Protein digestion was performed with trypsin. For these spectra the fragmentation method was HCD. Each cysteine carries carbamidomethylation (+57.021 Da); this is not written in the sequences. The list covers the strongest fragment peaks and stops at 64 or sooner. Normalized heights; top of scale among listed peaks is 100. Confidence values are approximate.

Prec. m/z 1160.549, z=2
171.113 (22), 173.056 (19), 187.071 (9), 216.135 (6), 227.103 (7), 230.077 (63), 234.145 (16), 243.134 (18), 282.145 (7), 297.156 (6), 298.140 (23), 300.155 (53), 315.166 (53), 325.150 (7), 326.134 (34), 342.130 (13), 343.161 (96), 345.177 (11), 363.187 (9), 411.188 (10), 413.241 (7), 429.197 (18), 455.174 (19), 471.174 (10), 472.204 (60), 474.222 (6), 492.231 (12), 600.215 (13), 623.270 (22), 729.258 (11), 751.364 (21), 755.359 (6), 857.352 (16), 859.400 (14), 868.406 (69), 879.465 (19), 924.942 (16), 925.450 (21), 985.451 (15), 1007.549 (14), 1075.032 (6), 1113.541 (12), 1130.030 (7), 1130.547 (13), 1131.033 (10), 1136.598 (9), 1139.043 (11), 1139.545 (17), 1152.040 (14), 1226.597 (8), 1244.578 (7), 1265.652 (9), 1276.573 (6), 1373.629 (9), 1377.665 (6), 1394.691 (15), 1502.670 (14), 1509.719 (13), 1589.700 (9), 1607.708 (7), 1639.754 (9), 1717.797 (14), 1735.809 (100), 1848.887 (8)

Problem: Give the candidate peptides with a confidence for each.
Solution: [Carbamyl]-EGLELPEDEEEKKKMEESK
Match confidence: 99%

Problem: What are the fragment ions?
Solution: [(1735.809, "y14"), (343.161, "b3"), (868.406, "y14++"), (230.077, "b2"), (472.204, "b4"), (315.166, "a3"), (300.155, "internal-GLE"), (171.113, "internal-GL"), (623.270, "y5"), (751.364, "y6"), (925.450, "y15++ isotope"), (879.465, "y7"), (173.056, "b1"), (243.134, "internal-LE"), (924.942, "y15++"), (234.145, "y2"), (1394.691, "y11"), (1007.549, "y8"), (1717.797, "y14-H2O"), (859.400, "y14-H2O++"), (1152.040, "p-NH3++"), (1509.719, "y12"), (342.130, "internal-PED"), (600.215, "internal-PEDEE"), (492.231, "y4"), (729.258, "internal-PEDEEE"), (345.177, "y3-H2O"), (471.174, "internal-PEDE"), (363.187, "y3"), (1136.598, "y9"), (1265.652, "y10"), (1848.887, "y15"), (325.150, "b3-H2O"), (413.241, "internal-GLEL"), (227.103, "internal-PE"), (282.145, "internal-GLE-H2O"), (755.359, "y12++"), (474.222, "y4-H2O"), (1377.665, "y11-NH3"), (216.135, "y2-H2O")]

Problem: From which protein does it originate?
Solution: Heat shock protein HSP 90-beta (HSP90AB1, P08238), residues 539 to 557; it is shared, with other genes numbering 1.

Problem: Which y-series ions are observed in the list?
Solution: y2, y3, y4, y5, y6, y7, y8, y9, y10, y11, y12, y14 and y15.

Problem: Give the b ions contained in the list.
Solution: b1, b2, b3 and b4.

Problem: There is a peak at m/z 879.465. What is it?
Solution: It is y7 at m/z 879.465: the last 7 residues (KKMEESK), charge 1+.